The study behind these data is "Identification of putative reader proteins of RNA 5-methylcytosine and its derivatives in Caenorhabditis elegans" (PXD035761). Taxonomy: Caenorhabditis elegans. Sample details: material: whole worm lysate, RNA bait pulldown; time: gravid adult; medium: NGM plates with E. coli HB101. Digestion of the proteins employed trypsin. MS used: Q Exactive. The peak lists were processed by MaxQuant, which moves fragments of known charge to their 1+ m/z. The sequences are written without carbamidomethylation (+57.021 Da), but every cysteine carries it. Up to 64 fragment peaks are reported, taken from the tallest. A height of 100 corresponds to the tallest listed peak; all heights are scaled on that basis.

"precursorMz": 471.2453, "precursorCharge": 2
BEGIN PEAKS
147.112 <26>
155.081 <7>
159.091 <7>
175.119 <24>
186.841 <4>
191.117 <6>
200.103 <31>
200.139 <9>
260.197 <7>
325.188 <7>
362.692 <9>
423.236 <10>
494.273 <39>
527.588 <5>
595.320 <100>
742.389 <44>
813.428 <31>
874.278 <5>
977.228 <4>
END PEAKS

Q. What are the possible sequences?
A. GAAFTAFTR
Est. probability: 99%
Also possible: none found

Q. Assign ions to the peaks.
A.
| m/z | ion |
|---|---|
| 175.119 | y1 +R |
| 423.236 | y3 +FT |
| 494.273 | y4 +A |
| 595.320 | y5 +T |
| 742.389 | y6 +F |
| 813.428 | y7 +A |
| 200.103 | b3 +GAA |
| 362.692 | y6-H2O++ |

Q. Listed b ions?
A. b3.

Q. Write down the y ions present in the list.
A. y1, y3, y4, y5, y6 and y7.